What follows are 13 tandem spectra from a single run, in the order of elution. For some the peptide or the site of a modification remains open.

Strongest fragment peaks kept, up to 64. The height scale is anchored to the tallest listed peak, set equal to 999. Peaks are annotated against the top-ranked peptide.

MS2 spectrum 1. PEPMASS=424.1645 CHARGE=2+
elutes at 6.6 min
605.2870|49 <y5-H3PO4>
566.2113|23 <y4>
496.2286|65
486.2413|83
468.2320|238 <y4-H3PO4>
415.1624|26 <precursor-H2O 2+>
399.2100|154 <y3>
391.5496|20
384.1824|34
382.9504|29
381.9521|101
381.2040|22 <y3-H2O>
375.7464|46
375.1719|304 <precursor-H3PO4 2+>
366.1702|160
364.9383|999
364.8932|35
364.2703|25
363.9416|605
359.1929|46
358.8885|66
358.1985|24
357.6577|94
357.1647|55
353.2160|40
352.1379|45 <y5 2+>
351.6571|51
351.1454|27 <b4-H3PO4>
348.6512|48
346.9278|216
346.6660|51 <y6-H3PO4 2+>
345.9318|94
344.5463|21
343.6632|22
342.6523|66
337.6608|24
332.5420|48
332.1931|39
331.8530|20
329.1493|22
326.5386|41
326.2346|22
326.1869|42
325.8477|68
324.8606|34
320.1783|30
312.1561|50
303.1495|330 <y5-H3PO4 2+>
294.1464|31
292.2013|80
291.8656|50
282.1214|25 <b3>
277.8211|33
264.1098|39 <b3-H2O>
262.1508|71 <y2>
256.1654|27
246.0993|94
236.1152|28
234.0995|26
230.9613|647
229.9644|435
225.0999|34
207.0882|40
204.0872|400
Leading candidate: GSHS(ph)HSR
Chance of being right: 99%

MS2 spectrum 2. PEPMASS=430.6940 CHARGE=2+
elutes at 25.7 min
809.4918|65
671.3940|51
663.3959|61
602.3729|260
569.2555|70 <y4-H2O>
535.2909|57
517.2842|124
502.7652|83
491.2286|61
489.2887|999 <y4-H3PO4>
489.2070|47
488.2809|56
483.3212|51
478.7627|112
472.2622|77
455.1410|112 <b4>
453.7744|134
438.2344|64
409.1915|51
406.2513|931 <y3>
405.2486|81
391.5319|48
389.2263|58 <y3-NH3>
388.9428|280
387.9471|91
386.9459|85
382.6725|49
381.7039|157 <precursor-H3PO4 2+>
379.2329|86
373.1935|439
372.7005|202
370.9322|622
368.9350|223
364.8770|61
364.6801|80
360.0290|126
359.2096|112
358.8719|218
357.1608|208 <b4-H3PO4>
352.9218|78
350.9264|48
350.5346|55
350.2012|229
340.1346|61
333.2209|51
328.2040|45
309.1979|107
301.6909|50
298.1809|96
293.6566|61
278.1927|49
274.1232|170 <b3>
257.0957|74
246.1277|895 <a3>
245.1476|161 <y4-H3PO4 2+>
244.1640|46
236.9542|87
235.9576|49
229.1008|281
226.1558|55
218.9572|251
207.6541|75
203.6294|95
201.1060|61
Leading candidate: MAAT(ph)MKK
Chance of being right: 50%

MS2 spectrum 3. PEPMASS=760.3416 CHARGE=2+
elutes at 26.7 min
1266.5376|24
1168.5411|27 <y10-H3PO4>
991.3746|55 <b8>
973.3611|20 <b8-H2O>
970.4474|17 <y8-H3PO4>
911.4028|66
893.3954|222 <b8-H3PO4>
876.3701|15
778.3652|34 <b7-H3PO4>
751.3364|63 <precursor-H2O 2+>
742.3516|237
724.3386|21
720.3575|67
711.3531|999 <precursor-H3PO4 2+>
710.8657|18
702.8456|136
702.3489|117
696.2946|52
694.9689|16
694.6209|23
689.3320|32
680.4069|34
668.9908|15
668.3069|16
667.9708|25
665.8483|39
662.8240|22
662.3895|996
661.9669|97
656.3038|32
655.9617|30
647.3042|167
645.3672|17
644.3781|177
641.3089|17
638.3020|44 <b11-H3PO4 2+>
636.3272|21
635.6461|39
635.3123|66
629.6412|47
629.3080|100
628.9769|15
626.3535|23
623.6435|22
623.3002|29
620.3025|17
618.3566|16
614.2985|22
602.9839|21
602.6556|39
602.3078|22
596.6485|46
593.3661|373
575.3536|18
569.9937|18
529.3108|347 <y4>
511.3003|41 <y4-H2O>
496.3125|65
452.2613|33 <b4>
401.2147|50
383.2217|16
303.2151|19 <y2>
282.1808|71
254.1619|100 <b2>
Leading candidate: RPPTPC(cam)S(ph)DPERK
Chance of being right: 95%

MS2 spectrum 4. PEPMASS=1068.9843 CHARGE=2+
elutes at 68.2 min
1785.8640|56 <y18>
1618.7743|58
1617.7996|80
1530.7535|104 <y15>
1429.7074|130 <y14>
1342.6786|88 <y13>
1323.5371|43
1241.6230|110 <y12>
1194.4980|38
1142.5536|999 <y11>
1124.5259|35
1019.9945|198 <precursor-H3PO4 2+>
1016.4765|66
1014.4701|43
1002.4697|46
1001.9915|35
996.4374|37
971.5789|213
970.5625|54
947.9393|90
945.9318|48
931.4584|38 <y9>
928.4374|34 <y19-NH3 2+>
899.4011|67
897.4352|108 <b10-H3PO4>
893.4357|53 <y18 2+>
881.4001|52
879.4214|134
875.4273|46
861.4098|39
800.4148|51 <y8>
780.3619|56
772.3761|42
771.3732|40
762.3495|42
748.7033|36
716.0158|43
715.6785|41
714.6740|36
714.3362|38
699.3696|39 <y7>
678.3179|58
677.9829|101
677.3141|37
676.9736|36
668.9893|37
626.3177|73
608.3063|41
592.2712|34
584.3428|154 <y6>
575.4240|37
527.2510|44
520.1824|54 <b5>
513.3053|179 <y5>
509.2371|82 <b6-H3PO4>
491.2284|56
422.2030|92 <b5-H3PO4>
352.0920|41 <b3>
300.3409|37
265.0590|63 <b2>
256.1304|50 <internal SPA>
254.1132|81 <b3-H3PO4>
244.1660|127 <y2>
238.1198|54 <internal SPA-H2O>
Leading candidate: S(ph)PSPASTSTVPNMTDAPTAPK
Chance of being right: 95%

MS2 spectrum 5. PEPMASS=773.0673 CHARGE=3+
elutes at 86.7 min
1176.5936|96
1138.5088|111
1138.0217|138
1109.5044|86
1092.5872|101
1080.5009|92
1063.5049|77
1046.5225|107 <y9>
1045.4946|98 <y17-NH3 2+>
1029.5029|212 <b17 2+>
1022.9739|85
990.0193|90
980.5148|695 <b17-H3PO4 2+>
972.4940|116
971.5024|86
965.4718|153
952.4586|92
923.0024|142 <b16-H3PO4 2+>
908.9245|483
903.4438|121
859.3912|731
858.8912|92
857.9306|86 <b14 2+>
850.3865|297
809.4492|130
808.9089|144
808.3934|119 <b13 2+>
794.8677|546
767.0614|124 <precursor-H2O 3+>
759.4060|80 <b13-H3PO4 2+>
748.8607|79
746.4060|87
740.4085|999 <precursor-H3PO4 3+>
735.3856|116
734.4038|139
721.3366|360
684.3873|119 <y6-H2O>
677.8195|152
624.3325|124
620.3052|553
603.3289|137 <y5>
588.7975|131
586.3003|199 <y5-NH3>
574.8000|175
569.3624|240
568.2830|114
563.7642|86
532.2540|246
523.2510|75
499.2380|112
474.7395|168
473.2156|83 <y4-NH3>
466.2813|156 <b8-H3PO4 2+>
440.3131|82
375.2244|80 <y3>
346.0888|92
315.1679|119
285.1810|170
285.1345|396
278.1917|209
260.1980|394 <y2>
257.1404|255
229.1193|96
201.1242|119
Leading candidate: IPLRPRES(ph)LETENVLDDIK
Chance of being right: 85%

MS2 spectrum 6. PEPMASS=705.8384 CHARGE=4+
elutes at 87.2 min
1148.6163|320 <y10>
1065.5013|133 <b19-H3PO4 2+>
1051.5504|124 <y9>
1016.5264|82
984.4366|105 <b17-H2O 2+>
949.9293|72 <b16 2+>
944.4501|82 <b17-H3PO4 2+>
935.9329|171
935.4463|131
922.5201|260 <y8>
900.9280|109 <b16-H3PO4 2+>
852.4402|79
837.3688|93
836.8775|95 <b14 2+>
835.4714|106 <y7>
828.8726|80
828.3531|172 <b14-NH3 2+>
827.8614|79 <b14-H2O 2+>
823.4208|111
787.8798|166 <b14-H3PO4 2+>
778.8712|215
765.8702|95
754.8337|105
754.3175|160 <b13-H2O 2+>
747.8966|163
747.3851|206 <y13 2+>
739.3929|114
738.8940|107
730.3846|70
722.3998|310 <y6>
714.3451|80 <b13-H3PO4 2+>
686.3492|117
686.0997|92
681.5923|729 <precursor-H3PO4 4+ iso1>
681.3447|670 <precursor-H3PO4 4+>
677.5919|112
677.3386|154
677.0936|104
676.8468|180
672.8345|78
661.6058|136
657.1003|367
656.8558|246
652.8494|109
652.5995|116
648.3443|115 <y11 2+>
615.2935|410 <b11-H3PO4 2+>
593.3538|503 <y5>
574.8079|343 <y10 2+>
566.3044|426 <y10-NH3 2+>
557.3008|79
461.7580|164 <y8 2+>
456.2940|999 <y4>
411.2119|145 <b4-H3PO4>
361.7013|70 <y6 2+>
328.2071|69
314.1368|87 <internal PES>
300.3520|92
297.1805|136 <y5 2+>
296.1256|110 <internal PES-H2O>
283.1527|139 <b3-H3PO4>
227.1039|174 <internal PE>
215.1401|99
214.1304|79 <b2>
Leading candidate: RGS(ph)QPSTPRLS(ph)PTFPESIEHPLAR
Chance of being right: 55%
Not ruled out: RGS(ph)QPST(ph)PRLSPTFPESIEHPLAR (20%); RGS(ph)QPS(ph)TPRLSPTFPESIEHPLAR (15%)

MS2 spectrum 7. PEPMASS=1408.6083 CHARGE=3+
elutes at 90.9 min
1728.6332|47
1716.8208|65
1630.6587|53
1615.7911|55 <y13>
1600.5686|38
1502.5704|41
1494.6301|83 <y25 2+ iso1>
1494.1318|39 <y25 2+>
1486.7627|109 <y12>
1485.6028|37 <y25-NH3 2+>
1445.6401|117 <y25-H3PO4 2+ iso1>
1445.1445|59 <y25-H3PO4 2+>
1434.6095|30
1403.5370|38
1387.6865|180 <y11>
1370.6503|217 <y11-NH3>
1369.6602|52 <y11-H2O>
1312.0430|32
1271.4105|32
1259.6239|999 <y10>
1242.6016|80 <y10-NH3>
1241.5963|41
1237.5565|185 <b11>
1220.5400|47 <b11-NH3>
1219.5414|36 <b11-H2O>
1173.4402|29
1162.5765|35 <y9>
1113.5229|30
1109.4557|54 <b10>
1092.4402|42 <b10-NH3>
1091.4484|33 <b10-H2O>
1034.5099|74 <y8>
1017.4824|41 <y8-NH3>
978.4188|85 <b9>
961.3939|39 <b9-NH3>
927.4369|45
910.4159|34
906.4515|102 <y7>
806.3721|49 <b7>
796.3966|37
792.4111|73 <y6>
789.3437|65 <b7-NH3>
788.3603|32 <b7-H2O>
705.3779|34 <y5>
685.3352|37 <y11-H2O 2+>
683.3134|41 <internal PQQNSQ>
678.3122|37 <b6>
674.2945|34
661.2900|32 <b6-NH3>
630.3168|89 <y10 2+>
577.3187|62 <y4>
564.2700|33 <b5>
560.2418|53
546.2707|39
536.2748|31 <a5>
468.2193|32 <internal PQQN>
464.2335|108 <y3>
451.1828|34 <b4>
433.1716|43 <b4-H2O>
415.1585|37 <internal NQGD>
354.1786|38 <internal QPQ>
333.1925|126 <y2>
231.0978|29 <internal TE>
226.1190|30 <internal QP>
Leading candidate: YGTELNQGDMKPPSYDS(ph)DEGNETEVQPQQNSQLMWK
Chance of being right: 50%
Not ruled out: YGTELNQGDMKPPS(ph)YDSDEGNETEVQPQQNSQLMWK (45%)

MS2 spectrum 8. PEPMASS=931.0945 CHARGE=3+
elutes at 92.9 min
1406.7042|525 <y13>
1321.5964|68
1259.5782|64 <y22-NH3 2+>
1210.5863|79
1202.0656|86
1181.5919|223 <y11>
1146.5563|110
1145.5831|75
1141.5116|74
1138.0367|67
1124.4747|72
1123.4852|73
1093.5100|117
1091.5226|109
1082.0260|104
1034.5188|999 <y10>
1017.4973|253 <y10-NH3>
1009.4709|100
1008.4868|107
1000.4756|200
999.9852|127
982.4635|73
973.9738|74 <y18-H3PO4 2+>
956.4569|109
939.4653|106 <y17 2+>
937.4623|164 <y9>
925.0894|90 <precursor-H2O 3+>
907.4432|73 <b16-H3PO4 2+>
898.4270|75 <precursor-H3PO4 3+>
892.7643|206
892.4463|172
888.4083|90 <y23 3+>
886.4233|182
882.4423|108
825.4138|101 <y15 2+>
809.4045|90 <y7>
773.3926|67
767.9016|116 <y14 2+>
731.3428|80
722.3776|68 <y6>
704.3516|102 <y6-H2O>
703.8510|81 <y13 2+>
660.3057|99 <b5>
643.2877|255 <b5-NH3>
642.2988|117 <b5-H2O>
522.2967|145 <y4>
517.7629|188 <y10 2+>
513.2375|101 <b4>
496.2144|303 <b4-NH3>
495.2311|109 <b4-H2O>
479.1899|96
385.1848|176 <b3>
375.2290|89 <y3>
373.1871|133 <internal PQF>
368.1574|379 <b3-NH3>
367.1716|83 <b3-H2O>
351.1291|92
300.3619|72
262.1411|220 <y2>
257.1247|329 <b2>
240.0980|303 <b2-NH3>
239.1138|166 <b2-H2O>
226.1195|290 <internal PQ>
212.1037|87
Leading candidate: QQQQFSS(ph)LDDKPQFPGASAEFIDK
Chance of being right: 90%
Not ruled out: QQQQFS(ph)SLDDKPQFPGASAEFIDK (10%)

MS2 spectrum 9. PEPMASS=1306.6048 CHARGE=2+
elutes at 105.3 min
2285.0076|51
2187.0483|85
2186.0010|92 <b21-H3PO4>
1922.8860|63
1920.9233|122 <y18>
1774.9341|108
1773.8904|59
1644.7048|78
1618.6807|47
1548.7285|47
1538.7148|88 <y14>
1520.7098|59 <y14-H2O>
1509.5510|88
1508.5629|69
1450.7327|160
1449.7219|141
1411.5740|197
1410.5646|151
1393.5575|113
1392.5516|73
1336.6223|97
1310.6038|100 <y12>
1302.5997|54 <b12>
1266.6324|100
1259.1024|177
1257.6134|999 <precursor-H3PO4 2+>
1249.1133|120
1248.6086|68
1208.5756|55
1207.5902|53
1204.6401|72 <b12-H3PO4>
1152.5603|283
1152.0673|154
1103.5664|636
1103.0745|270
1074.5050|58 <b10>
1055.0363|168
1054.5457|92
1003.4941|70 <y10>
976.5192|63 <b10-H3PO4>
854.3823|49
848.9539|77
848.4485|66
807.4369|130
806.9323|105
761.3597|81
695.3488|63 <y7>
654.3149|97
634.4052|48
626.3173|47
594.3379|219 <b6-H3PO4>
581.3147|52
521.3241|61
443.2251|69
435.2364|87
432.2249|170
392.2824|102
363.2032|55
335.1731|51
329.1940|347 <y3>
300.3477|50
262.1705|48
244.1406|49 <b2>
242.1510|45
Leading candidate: SRPALS(ph)PLGDIDFC(cam)PPNPGPDGPR
Chance of being right: 85%

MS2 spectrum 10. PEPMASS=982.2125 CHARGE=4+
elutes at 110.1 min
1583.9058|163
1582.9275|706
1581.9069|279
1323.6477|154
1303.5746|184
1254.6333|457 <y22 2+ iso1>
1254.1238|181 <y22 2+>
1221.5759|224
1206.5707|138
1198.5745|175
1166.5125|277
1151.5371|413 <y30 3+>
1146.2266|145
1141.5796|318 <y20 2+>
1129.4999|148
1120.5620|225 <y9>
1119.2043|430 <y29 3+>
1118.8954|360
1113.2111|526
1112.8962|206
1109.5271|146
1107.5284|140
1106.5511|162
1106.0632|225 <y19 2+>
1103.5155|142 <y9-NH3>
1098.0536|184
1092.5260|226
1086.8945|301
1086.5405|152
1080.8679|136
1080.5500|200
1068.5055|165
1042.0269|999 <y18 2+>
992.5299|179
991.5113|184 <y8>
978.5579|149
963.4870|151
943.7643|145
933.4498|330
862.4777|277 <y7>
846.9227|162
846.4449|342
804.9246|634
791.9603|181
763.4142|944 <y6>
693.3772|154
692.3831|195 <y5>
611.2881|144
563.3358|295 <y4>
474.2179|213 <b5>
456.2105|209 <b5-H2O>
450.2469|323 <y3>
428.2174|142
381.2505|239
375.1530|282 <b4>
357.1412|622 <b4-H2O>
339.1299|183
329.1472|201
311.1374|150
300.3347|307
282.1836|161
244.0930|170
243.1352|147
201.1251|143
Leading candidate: ESSAVPARS(ph)LSSS(ph)PQAQPPRPAELSDEEVAELFQR
Chance of being right: 35%
Not ruled out: ESSAVPARSLS(ph)SS(ph)PQAQPPRPAELSDEEVAELFQR (20%); ESSAVPARSLSS(ph)S(ph)PQAQPPRPAELSDEEVAELFQR (10%); ESSAVPARS(ph)LS(ph)SSPQAQPPRPAELSDEEVAELFQR (10%)

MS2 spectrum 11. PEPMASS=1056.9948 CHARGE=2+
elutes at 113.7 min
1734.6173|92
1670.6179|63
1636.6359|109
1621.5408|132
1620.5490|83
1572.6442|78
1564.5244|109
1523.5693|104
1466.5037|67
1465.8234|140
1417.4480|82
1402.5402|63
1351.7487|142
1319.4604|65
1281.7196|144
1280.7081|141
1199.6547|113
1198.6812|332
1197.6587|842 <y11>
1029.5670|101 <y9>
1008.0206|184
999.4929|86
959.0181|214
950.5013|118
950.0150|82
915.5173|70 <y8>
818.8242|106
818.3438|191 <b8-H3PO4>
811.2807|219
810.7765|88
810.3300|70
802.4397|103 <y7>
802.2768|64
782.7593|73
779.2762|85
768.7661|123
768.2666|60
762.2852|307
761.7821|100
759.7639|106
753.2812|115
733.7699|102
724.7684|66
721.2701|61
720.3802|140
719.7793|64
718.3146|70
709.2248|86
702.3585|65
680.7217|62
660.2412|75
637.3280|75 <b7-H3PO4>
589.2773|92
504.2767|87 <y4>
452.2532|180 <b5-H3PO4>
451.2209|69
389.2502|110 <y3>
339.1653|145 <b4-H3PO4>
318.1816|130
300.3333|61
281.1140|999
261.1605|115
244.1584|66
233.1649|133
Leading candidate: T(ph)PASINAT(ph)PANINLADLTR
Chance of being right: 75%
Not ruled out: TPAS(ph)INAT(ph)PANINLADLTR (25%)

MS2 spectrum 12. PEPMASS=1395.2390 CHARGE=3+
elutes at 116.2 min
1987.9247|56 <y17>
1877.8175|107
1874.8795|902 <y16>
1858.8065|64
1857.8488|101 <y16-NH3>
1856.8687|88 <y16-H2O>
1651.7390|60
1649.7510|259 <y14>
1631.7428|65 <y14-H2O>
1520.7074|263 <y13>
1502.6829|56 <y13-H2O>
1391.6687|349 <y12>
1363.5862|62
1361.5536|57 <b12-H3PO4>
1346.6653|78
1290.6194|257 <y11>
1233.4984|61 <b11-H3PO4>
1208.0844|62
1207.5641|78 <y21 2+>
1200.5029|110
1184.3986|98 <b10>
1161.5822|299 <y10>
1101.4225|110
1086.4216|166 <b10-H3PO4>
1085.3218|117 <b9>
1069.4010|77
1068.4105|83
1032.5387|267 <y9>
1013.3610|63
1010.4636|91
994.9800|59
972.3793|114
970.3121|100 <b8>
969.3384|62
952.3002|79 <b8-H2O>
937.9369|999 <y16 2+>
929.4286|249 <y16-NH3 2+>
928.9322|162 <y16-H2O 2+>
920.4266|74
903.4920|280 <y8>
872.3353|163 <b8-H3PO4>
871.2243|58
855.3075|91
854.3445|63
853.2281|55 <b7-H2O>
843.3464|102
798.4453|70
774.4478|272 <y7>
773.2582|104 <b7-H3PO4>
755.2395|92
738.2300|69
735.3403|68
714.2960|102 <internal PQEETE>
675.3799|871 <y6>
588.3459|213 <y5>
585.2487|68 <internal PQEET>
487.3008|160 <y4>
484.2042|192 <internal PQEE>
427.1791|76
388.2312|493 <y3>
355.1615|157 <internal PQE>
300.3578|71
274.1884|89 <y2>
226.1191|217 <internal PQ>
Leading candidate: ENDS(ph)SEEVDVFQGSS(ph)PVDDIPQEETEEEEVSTVNVR
Chance of being right: 40%
Not ruled out: ENDSS(ph)EEVDVFQGSS(ph)PVDDIPQEETEEEEVSTVNVR (35%); ENDS(ph)SEEVDVFQGS(ph)SPVDDIPQEETEEEEVSTVNVR (10%); ENDSS(ph)EEVDVFQGS(ph)SPVDDIPQEETEEEEVSTVNVR (10%)

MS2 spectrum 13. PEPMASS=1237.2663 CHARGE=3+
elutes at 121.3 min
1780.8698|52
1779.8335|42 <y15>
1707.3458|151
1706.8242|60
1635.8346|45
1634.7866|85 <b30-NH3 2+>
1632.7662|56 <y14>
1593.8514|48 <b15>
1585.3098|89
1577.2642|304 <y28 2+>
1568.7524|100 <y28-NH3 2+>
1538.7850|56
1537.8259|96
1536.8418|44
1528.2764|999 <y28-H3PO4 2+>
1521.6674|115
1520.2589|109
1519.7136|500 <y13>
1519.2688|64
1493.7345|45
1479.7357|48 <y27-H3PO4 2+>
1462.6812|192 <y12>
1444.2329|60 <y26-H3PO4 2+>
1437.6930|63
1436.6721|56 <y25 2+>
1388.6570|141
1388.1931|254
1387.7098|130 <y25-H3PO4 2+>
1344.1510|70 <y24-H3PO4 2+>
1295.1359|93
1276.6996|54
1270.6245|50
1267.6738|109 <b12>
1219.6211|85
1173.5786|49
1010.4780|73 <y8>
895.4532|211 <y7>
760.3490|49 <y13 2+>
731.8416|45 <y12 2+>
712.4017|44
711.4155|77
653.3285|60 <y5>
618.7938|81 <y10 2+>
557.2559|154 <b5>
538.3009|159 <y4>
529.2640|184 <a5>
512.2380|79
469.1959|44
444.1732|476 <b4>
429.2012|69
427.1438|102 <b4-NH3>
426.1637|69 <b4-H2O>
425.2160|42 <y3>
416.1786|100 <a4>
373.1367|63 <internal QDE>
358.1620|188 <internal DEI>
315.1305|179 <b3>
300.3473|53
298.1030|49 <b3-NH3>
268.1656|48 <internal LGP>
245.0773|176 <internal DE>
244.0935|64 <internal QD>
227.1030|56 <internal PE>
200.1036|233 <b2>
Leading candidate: AQDEIPALSVSRPQTGLS(ph)FLGPEPEDLEDLYSR
Chance of being right: 60%
Not ruled out: AQDEIPALSVSRPQT(ph)GLSFLGPEPEDLEDLYSR (20%); AQDEIPALSVS(ph)RPQTGLSFLGPEPEDLEDLYSR (10%)

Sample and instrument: Organism of origin: Homo sapiens. The sample: strain: Jurkat (CD22BBz CAR clone) co-incubated with NALM6; material: cells; time: 15 min co-incubation; extract: phosphopeptides (TiO2 and Fe-NTA enrichment); fraction: high pH fraction 11. The sample was digested using trypsin. The peptide ions were fragmented by HCD; the mass spectrometer was Q Exactive HF-X.